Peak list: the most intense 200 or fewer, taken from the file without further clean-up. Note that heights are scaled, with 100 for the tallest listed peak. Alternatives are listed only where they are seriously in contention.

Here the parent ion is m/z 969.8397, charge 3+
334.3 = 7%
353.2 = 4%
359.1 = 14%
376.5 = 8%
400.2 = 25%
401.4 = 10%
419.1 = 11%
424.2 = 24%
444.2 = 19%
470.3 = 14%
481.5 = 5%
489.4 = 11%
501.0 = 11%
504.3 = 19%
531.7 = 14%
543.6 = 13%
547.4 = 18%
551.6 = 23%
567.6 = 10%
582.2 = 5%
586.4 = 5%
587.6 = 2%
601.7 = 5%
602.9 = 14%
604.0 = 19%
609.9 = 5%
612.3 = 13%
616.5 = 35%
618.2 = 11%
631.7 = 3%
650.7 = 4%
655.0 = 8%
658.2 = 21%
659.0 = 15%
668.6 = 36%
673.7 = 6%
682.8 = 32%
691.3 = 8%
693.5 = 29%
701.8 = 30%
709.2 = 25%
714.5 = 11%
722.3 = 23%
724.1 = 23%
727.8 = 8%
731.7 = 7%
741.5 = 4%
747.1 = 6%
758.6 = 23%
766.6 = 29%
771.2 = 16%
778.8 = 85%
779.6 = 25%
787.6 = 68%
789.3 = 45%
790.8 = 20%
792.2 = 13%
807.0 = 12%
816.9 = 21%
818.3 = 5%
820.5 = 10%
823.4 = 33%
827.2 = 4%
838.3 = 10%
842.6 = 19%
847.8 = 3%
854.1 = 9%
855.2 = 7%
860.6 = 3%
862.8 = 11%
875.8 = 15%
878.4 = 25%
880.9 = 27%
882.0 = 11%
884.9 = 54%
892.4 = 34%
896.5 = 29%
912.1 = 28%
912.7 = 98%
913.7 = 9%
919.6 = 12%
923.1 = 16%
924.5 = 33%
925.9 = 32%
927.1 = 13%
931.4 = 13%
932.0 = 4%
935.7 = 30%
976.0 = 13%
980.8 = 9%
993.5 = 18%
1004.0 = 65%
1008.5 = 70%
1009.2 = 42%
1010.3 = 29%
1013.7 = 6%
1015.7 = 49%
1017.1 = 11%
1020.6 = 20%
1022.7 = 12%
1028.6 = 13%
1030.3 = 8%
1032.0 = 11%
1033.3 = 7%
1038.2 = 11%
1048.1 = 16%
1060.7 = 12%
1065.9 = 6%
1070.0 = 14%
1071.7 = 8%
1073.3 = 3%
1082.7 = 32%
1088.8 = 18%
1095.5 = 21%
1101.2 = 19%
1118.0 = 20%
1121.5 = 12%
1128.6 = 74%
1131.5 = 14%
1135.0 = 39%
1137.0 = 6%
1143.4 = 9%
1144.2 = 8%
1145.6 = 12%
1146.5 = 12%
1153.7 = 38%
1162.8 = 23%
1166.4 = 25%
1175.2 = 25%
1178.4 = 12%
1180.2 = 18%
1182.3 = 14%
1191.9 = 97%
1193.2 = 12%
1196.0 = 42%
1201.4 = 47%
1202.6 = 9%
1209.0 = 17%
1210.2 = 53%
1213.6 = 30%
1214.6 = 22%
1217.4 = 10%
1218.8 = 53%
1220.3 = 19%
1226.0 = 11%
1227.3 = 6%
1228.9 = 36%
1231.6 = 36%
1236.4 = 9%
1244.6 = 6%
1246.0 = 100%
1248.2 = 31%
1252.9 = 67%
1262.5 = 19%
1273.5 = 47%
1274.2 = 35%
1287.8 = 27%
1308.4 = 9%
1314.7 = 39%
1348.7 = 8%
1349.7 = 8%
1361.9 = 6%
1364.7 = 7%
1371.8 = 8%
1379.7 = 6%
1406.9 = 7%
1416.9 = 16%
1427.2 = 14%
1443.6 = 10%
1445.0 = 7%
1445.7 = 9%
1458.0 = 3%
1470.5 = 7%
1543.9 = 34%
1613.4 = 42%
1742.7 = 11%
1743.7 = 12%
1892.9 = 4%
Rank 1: AVFDANNKDILLMLSDMDINAIAGTLK isolated at M+1
How sure: very low, 35%
Next best: AVFDANNKDILLMLSDMDIN[+0.9840]AIAGTLK (very low, 25%)
The extra dalton could be deamidation or an isotope peak.
Observed mass: 2906.497 Da (M+1 peak)
Peaks accounted for (first sequence): 489.4 -> y5, 504.3 -> b5, 618.2 -> b6, 673.7 -> y7, 714.5 -> b7-H2O or b13-H2O++, 731.7 -> y14++, 787.6 -> y8, 823.4 -> b15++, 860.6 -> b8, 1004.0 -> b18++, 1015.7 -> y10, 1060.7 -> b19++, 1071.7 -> b10-NH3, 1118.0 -> b20++, 1145.6 -> y21++, 1273.5 -> b24++, 1314.7 -> b12, 1348.7 -> y13, 1445.7 -> b13

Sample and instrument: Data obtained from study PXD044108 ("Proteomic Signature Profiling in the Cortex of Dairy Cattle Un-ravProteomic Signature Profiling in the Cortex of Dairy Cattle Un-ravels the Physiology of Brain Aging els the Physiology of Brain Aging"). The sample analysed here came from Bos taurus. Recorded for this sample: material: brain cortex; health: healthy; treatment: adult (7-12 years). Digestion was done with trypsin. The peptide ions were fragmented by CID; the mass spectrometer was LTQ Orbitrap. Expect fragment mass errors of up to 0.5 m/z.